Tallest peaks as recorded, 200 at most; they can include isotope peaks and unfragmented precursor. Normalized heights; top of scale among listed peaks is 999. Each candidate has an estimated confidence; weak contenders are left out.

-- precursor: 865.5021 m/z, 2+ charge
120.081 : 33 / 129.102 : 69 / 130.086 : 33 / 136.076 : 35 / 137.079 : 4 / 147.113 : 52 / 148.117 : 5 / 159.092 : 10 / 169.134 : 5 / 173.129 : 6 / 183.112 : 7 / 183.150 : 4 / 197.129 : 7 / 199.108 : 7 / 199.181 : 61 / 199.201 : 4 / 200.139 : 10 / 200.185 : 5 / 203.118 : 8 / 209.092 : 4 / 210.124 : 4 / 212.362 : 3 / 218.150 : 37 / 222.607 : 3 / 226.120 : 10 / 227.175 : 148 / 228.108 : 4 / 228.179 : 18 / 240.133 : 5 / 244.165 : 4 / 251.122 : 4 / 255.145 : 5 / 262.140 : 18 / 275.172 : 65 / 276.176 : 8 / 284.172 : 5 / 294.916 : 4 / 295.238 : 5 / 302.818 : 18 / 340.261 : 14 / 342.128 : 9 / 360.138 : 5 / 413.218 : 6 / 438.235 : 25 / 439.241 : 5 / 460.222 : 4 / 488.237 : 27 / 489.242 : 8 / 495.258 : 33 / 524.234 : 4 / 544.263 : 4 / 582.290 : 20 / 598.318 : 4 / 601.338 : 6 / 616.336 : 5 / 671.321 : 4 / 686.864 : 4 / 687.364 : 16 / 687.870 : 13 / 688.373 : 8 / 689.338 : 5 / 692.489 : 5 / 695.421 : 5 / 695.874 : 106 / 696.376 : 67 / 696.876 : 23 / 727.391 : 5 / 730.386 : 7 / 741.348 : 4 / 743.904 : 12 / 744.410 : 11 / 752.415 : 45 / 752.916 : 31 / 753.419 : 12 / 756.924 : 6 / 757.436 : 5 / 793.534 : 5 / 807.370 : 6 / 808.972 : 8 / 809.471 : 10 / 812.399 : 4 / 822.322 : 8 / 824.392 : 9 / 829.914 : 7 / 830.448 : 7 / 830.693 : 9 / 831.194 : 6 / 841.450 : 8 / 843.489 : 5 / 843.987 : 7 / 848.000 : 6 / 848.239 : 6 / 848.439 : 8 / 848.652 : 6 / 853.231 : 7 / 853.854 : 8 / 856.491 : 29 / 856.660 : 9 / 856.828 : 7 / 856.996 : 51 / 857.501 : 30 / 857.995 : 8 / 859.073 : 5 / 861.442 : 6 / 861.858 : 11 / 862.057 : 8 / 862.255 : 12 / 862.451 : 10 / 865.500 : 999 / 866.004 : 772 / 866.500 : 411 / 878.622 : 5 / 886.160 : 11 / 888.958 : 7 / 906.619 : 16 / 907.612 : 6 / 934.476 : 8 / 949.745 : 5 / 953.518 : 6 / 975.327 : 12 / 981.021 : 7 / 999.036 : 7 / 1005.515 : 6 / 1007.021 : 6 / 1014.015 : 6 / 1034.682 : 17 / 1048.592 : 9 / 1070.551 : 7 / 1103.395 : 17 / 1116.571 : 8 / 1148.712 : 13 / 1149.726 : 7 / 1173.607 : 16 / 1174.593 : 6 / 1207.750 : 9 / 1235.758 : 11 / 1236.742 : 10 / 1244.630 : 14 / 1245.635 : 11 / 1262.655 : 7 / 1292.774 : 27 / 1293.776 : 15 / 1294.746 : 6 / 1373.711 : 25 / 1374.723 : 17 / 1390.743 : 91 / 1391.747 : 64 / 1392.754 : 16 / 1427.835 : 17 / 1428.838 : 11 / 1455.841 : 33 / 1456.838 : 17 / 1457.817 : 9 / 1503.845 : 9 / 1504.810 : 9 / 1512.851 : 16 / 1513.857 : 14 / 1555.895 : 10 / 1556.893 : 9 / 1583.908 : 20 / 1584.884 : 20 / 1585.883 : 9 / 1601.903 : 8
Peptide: LLIPVRTIQNSGYGAK (99%)
Chemical formula: C78H132N22O22; Calculated monoisotopic mass: 1728.9887 Da; Error: +0.6 ppm; Explained intensity: 84%; Source protein: E3 ubiquitin-protein ligase MYCBP2 (Mycbp2, Q7TPH6); Position in protein: 2064-2079; Species: Mus musculus
Peaks accounted for: 147.113 y1 | 218.150 y2 | 275.172 y3 | 438.235 y4 | 495.258 y5 | 582.290 y6 | 824.392 y8 | 1390.743 y13 | 695.874 y13++ | 1503.845 y14 | 752.415 y14++ | 808.972 y15++ | 227.175 b2 | 340.261 b3 | 692.489 b6 | 793.534 b7 | 906.619 b8 | 1034.682 b9 | 1148.712 b10 | 1235.758 b11 | 1292.774 b12 | 1455.841 b13 | 1512.851 b14 | 756.924 b14++ | 1583.908 b15 | 129.102 y1-H2O | 130.086 y1-NH3 | 200.139 y2-H2O | 807.370 y8-NH3 | 1373.711 y13-NH3 | 686.864 y13-H2O++ | 687.364 y13-NH3++ | 743.904 y14-NH3++ | 199.181 a2 | 878.622 a8 | 1207.750 a11 | 1427.835 a13 | 1555.895 a15 | 856.491 precursor-H2O++ | 856.996 precursor-NH3++ | 865.500 precursor++ | 169.134 PV-CO internal | 197.129 PV internal | 695.421 PVRTIQ internal | 136.076 Imm-Y | 137.079 Imm-Y isotope | 148.117 y1 isotope | 200.185 a2 isotope | 228.179 b2 isotope | 276.176 y3 isotope | 439.241 y4 isotope | 687.870 y13-NH3++ isotope | 688.373 y13-NH3++ 2nd isotope | 696.376 y13++ isotope | 696.876 y13++ 2nd isotope | 744.410 y14-NH3++ isotope | 752.916 y14++ isotope | 753.419 y14++ 2nd isotope | 809.471 y15++ isotope | 857.501 precursor-NH3++ isotope | 866.004 precursor++ isotope | 866.500 precursor++ 2nd isotope | 1293.776 b12 isotope | 1374.723 y13-NH3 isotope | 1391.747 y13 isotope | 1392.754 y13 2nd isotope | 1428.838 a13 isotope | 1456.838 b13 isotope | 1513.857 b14 isotope | 1556.893 a15 isotope

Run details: The sample was sourced from Mus musculus. The sample: strain: NRAS-mutated mouse melanoma cells; material: cultured melanoma cells; medium: HAM F-12 with 10% fetal bovine serum; extract: anti-ARAF immunoprecipitation, on-bead tryptic digest. Protease: trypsin. Fragment spectra were generated by HCD and measured on Q Exactive HF-X.